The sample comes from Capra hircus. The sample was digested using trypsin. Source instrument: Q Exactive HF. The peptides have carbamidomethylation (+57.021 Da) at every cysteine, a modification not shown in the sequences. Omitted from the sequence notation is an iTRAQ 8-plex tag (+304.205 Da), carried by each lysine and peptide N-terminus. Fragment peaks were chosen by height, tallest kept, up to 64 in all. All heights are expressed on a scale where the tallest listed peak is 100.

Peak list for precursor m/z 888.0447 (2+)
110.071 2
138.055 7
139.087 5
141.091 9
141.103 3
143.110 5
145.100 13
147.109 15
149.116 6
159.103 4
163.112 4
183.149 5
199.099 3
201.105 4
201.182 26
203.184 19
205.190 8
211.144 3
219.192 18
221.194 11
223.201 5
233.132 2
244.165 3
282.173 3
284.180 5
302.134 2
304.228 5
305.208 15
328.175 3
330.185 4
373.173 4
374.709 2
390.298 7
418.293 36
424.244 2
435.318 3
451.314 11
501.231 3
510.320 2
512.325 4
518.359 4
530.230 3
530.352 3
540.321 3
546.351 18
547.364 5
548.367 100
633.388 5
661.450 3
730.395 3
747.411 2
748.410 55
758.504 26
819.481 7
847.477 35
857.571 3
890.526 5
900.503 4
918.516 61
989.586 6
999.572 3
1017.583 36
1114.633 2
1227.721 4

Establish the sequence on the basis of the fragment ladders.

Neutral mass 1774.075 Da (precursor m/z 888.0447, 2+).

For the y series, read from the C-terminus and start from water plus a proton (19.018):
y1 451.314: +432.296 = K(+304.21)
y2 548.367: +97.053 = P
y3 661.450: +113.083 = L/I
y4 758.504: +97.054 = P
y5 857.571: +99.067 = V
MH+ - last y ion: 917.51 = an unassigned stretch

b series (read from the N-terminus; start 1.007, a proton):
b1 418.293: +417.286 = L/I with the terminal +304.21
b2 546.351: +128.058 = Q
b3 633.388: +87.037 = S
b4 748.410: +115.022 = D
b5 847.477: +99.067 = V
b6 918.516: +71.039 = A
b7 1017.583: +99.067 = V
b8 1114.633: +97.050 = P
b9 1227.721: +113.088 = L/I
Remainder from the last b ion to MH+ minus water: 529.35 = a gap that could be K(+304.21) + P

Peptide match LQSDVAVPIPK; calc. mass 1774.081 Da. The mass differences alone cannot distinguish L from I.

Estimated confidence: 99%
Peak annotations: internal-PI-CO 183.149 | internal-PI 211.144 | internal-SDV 302.134 | whole tag 305.208 | a(1) 390.298 | b(1) 418.293 | y(1) 451.314 | a(2) 518.359 | b(2) 546.351 | y(2) 548.367 | b(3) 633.388 | y(3) 661.450 | b(4)-H2O 730.395 | b(4) 748.410 | y(4) 758.504 | a(5) 819.481 | b(5) 847.477 | y(5) 857.571 | a(6) 890.526 | b(6)-H2O 900.503 | b(6) 918.516 | a(7) 989.586 | b(7)-H2O 999.572 | b(7) 1017.583 | b(8) 1114.633 | b(9) 1227.721